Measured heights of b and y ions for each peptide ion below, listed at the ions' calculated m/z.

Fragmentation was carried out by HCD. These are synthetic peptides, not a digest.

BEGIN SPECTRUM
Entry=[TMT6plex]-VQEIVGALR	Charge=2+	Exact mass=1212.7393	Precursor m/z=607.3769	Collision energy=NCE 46
(175.119 0.91) y1
(288.203 0.07) y2
(329.239 0.40) b1
(359.240 0.03) y3
(416.262 0.17) y4
(457.297 0.36) b2
(515.330 0.13) y5
(586.340 1.00) b3
(628.414 0.20) y6
(699.424 0.45) b4
(757.457 0.06) y7
(798.492 0.13) b5
(855.514 0.29) b6
(885.515 0.14) y8
(926.551 0.06) b7
END SPECTRUM

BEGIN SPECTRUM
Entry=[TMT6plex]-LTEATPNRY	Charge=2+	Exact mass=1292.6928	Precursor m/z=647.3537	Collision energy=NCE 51
(182.081 0.03) y1
(338.182 0.06) y2
(343.254 0.45) b1
(444.302 0.36) b2
(452.225 0.04) y3
(549.278 0.11) y4
(573.345 1.00) b3
(644.382 0.36) b4
(650.326 0.02) y5
(721.363 0.04) y6
(745.429 0.06) b5
(850.405 0.02) y7
END SPECTRUM

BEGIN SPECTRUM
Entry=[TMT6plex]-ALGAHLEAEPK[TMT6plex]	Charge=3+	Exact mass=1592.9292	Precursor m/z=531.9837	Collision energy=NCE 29
(237.168 0.06) y2++
(340.208 0.91) b5++
(376.276 0.06) y1
(396.750 0.34) b6++
(458.271 0.01) y6++
(461.271 0.76) b7++
(471.313 0.02) b3
(473.328 1.00) y2
(496.790 0.49) b8++
(526.801 0.03) y7++
(542.350 0.34) b4
(561.311 0.66) b9++
(562.319 0.02) y8++
(602.371 0.16) y3
(673.408 0.32) y4
(679.409 0.19) b5
(792.493 0.02) b6
(802.451 0.30) y5
(915.535 0.10) y6
(1121.615 0.02) b9
END SPECTRUM

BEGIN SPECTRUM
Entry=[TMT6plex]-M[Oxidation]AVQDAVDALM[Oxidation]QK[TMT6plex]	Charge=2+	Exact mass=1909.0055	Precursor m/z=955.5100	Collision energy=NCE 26
(376.276 0.49) y1
(377.206 0.50) b1
(448.243 0.33) b2
(504.334 0.36) y2
(547.311 0.61) b3
(651.370 0.29) y3
(675.370 0.26) b4
(764.454 0.15) y4
(790.397 0.90) b5
(835.491 1.00) y5
(861.434 0.21) b6
(950.518 0.40) y6
(960.502 0.33) b7
(1049.586 0.15) y7
(1075.529 0.70) b8
(1120.623 0.69) y8
(1146.566 0.12) b9
(1235.650 0.20) y9
(1259.650 0.16) b10
(1363.709 0.27) y10
(1406.686 0.07) b11
(1462.777 0.10) y11
(1533.814 0.15) y12
END SPECTRUM

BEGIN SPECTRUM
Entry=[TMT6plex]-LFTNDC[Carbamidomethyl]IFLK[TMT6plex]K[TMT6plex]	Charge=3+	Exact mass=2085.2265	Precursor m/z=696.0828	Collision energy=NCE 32
(343.254 0.31) b1
(367.270 0.07) y2++
(376.276 0.28) y1
(423.812 0.12) y3++
(490.323 0.18) b2
(497.347 0.29) y4++
(553.889 0.08) y5++
(591.370 0.08) b3
(633.904 1.00) y6++
(691.418 0.12) y7++
(705.413 0.08) b4
(733.534 0.19) y2
(748.439 0.14) y8++
(798.963 0.30) y9++
(820.440 0.54) b5
(846.618 0.16) y3
(855.986 0.28) b10++
(872.497 0.63) y10++
(980.471 0.17) b6
(993.686 0.23) y4
(1093.555 0.12) b7
(1106.770 0.03) y5
(1240.623 0.07) b8
(1353.707 0.03) b9
(1381.828 0.02) y7
END SPECTRUM

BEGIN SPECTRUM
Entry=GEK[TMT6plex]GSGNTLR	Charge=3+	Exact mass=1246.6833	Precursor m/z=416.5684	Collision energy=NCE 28
(175.119 0.10) y1
(187.071 0.28) b2
(272.668 0.07) b3++
(288.203 0.04) y2
(301.179 0.02) b4++
(324.177 0.04) y6++
(344.695 0.05) b5++
(352.688 0.02) y7++
(389.251 0.09) y3
(503.294 0.12) y4
(531.317 1.00) y8++
(544.329 0.12) b3
(560.315 0.44) y5
(601.351 0.05) b4
(647.347 0.14) y6
(704.369 0.23) y7
END SPECTRUM

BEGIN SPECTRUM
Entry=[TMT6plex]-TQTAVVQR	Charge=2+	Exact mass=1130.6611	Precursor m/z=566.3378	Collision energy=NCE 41
(175.119 0.84) y1
(303.178 0.08) y2
(331.218 0.19) b1
(402.246 0.06) y3
(459.276 0.24) b2
(560.324 0.31) b3
(572.352 0.17) y5
(631.361 1.00) b4
(673.399 0.18) y6
(730.430 0.81) b5
(801.458 0.22) y7
(829.498 0.23) b6
(957.557 0.08) b7
END SPECTRUM

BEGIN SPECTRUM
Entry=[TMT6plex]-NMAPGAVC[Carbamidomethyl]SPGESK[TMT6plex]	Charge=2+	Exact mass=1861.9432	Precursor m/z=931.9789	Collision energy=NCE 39
(344.213 0.72) b1
(376.276 0.21) y1
(463.308 0.34) y2
(475.254 1.00) b2
(546.291 0.87) b3
(592.350 0.06) y3
(643.344 0.03) b4
(649.372 0.06) y4
(659.337 0.04) y11++
(700.365 0.10) b5
(746.425 0.72) y5
(771.402 0.19) b6
(833.457 0.22) y6
(870.471 0.10) b7
(993.487 0.19) y7
(1030.501 0.06) b8
(1092.556 0.05) y8
(1117.533 0.04) b9
(1163.593 0.04) y9
(1220.614 0.03) y10
(1317.667 0.19) y11
(1388.704 0.02) y12
(1519.745 0.01) y13
END SPECTRUM

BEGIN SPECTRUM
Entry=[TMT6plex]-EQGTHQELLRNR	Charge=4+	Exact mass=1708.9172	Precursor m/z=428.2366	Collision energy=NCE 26
(175.119 0.35) y1
(289.162 0.07) y2
(336.219 0.21) y5++
(355.869 0.71) y8+++
(359.213 0.16) b1
(389.551 0.20) y9+++
(391.703 0.11) b5++
(400.741 0.27) y6++
(408.558 0.10) y10+++
(451.244 0.15) y11+++
(464.770 0.98) y7++
(487.271 0.24) b2
(520.254 0.36) b7++
(533.299 1.00) y8++
(544.293 0.29) b3
(576.796 0.13) b8++
(583.823 0.13) y9++
(612.334 0.14) y10++
(645.341 0.31) b4
(676.363 0.17) y11++
END SPECTRUM

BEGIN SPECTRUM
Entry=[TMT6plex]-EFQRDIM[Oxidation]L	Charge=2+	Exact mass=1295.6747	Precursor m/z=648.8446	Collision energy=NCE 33
(132.102 0.02) y1
(279.137 0.17) y2
(359.213 0.22) b1
(392.221 0.03) y3
(395.724 0.12) b4++
(453.238 1.00) b5++
(506.281 0.09) b2
(509.780 0.18) b6++
(583.297 0.37) b7++
(634.340 0.14) b3
(663.349 0.02) y5
(791.408 0.03) y6
(905.468 0.03) b5
(938.476 0.10) y7
(1018.552 0.03) b6
END SPECTRUM

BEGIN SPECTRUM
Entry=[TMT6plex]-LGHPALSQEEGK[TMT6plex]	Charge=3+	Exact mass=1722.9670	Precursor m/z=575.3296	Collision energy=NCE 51
(269.171 0.18) b3++
(317.697 0.06) b4++
(343.254 0.25) b1
(353.216 0.07) b5++
(376.276 0.08) y1
(400.276 0.68) b2
(433.297 0.20) y2
(537.335 1.00) b3
(562.340 0.10) y3
(634.387 0.02) b4
(691.382 0.05) y4
(705.424 0.02) b5
(906.473 0.01) y6
END SPECTRUM

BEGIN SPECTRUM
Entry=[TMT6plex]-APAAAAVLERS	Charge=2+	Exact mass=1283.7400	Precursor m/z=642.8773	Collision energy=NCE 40
(262.151 0.29) y2
(301.207 1.00) b1
(391.194 0.04) y3
(398.260 0.04) b2
(469.297 0.08) b3
(504.278 0.06) y4
(540.334 0.18) b4
(590.356 0.04) b10++
(603.346 0.04) y5
(611.371 0.27) b5
(674.383 0.05) y6
(682.409 0.43) b6
(745.420 0.06) y7
(781.477 0.18) b7
(816.457 0.07) y8
(887.495 0.06) y9
(894.561 0.04) b8
(984.547 0.44) y10
(1023.604 0.03) b9
END SPECTRUM

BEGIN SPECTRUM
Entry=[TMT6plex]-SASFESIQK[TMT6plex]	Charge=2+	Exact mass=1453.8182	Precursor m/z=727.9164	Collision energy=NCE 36
(317.202 0.56) b1
(376.276 1.00) y1
(388.239 0.42) b2
(475.271 0.51) b3
(504.334 0.76) y2
(617.418 0.29) y3
(622.340 0.29) b4
(704.450 0.57) y4
(751.382 0.76) b5
(833.493 0.36) y5
(838.414 0.72) b6
(951.498 0.40) b7
(980.561 0.23) y6
(1067.593 0.34) y7
(1079.557 0.37) b8
(1138.631 0.25) y8
END SPECTRUM

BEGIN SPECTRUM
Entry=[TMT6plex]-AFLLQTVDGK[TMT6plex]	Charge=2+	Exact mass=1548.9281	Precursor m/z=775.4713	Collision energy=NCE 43
(301.207 0.80) b1
(376.276 0.13) y1
(433.297 0.98) y2
(448.276 1.00) b2
(548.324 0.22) y3
(561.360 0.74) b3
(647.393 0.11) y4
(674.444 0.32) b4
(748.440 0.17) y5
(802.502 0.18) b5
(876.499 0.08) y6
(903.550 0.07) b6
(989.583 0.08) y7
(1002.619 0.02) b7
(1102.667 0.04) y8
(1117.646 0.05) b8
(1249.735 0.02) y9
END SPECTRUM